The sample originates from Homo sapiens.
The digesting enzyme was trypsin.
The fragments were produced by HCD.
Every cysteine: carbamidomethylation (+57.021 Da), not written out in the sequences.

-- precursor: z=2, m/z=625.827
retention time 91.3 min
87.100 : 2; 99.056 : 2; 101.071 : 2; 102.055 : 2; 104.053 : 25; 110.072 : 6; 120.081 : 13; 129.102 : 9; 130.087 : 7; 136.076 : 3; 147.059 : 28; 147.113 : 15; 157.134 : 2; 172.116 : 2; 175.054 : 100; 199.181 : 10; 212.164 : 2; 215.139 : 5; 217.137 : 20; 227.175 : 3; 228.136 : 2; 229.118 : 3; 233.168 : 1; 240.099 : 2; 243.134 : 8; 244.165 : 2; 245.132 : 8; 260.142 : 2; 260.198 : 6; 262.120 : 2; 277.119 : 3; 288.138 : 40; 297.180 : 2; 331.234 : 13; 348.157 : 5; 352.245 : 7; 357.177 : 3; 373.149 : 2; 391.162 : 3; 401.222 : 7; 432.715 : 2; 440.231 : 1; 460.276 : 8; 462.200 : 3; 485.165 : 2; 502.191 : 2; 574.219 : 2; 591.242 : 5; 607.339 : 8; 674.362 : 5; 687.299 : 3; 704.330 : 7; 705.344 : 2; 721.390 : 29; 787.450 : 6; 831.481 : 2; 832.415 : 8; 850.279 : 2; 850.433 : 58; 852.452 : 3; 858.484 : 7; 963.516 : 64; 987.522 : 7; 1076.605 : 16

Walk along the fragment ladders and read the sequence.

For the precursor at m/z 625.827 in charge state 2+, the neutral mass is 1249.639 Da.

y ladder, starting at 19.018 for water plus a proton, read from the C-terminus:
y1 147.113: +128.095 = K
y2 260.198: +113.085 = L/I
y3 331.234: +71.036 = A
y4 460.276: +129.042 = E
y5 607.339: +147.063 = F
y6 721.390: +114.051 = N
y7 850.433: +129.043 = E
y8 963.516: +113.083 = L/I
y9 1076.605: +113.089 = L/I
The gap from the last y ion to the whole peptide (MH+) is 174.04, which corresponds to a gap (residues unknown)

From the N-terminus, the b series, with one proton (1.007) as its origin:
b? 175.054: +174.047 = a mass that would fit S + S
b? 288.138: +113.084 = L/I
b? 401.222: +113.084 = L/I

That gives [174.047]LLENFEALK; these steps do not settle the rest. Leu and Ile weigh the same, so both are written L.

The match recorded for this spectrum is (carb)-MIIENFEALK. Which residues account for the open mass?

Gap 174.047 -> (carb)-M (174.046)
Calculated mass 1249.638 Da; observed 1249.639 Da.

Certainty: secure, 99%
Peak annotations:
102.055,imm E
104.053,imm M
120.081,imm F
129.102,y1-H2O
130.087,y1-NH3
147.059,a1
147.113,y1
175.054,b1
199.181,II-CO internal
215.139,IE-CO internal
227.175,II internal
243.134,IE internal
260.142,a2
260.198,y2
262.120,NF internal
277.119,FE internal
288.138,b2
331.234,y3
348.157,FEA internal
357.177,IEN internal
373.149,ENF-H2O internal
391.162,ENF internal
401.222,b3
460.276,y4
462.200,NFEA internal
607.339,y5
721.390,y6
832.415,y7-H2O
850.433,y7
963.516,y8
1076.605,y9